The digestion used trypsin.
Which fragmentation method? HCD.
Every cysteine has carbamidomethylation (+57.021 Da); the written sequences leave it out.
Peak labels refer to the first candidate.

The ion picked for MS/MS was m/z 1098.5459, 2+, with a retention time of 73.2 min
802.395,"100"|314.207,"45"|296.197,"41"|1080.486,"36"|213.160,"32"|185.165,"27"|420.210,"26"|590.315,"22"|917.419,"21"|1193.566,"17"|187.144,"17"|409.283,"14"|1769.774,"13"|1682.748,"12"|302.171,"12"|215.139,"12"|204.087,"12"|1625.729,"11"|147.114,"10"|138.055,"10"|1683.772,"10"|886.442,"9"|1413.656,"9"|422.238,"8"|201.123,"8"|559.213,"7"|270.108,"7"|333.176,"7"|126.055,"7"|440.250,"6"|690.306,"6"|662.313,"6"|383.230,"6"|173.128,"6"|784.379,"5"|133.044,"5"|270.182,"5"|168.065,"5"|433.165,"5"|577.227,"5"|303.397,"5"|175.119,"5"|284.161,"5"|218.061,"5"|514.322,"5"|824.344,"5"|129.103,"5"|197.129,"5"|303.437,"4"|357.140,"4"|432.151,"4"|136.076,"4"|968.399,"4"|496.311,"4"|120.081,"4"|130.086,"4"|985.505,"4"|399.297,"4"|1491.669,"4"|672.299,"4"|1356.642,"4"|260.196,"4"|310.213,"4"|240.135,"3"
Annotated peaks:
m/z 147.114: y1 +K
m/z 333.176: y3 +GE
m/z 420.210: y4 +S
m/z 590.315: y6 +GI
m/z 802.395: y8 +PD
m/z 917.419: y9 +D
m/z 1080.486: y10 +Y
m/z 1193.566: y11 +I
m/z 1356.642: y12 +Y
m/z 1413.656: y13 +G
m/z 1625.729: y15 +PD
m/z 1682.748: y16 +G
m/z 1769.774: y17 +S
m/z 213.160: b2 +VI
m/z 314.207: b3 +T
m/z 514.322: b5 +IS
m/z 129.103: y1-H2O
m/z 130.086: y1-NH3
m/z 784.379: y8-H2O
m/z 296.197: b3-H2O
m/z 409.283: b4-H2O
m/z 496.311: b5-H2O
m/z 985.505: b10-H2O
m/z 185.165: a2
m/z 173.128: int. IS-CO
m/z 187.144: int. IT-CO
m/z 197.129: int. IT-H2O
m/z 201.123: int. IS
m/z 215.139: int. IT
m/z 270.108: int. GPD
m/z 284.161: int. TIS-H2O
m/z 302.171: int. TIS
m/z 357.140: int. SGPD
m/z 136.076: imm. Y
Leading candidate: VITISGPDGYIYDPDGISGEK 99%
Modifications: none
Molecular formula: C98H150N22O35
Intensity explained: 76%
Cleavages seen: 15 of 20
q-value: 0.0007
Neutral mass: 2195.077 Da
Order taken from the database: V1-I2, P7-D8, P14-D15, G16-I17, G19-E20